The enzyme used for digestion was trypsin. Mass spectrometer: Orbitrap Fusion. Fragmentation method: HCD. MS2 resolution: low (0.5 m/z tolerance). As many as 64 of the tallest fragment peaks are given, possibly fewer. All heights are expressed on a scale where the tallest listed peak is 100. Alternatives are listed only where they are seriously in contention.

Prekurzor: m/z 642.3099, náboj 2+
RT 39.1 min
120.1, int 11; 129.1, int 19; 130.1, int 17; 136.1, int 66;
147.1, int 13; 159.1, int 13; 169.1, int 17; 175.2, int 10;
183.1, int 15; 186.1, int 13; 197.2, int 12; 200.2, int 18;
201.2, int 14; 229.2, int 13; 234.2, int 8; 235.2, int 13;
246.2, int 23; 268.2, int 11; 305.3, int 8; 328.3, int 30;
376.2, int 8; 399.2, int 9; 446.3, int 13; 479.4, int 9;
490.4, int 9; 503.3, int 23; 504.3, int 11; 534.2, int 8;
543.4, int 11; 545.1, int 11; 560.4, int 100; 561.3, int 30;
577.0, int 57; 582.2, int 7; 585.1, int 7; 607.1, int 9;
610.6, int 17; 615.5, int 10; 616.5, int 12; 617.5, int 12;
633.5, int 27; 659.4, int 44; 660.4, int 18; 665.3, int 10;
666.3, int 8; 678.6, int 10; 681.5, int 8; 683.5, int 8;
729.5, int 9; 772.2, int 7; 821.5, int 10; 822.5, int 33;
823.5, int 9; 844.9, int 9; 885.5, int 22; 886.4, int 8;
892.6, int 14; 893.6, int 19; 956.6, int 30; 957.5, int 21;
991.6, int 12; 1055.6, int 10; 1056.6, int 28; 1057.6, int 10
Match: MPVAGM[Oxidation]AAYAASK
Posterior probability: 0.99
Modifications: oxidation on M6
Calculated monoisotopic mass: 1282.6050 Da
Mass error: +0.2 ppm
Explained intensity: 34%
Fragment annotation: y1-H2O (129.1); Imm-Y (136.1); y1 (147.1); b2 (229.2); y2 (234.2); y3 (305.3); b3 (328.3); y4 (376.2); b4 (399.2); y12 2+ (577.0); y6 (610.6); p-H2O 2+ (633.5); y7 (681.5); y9 (885.5); y9 M+1 (886.4); y10 (956.6); y10 M+1 (957.5); y11 (1055.6)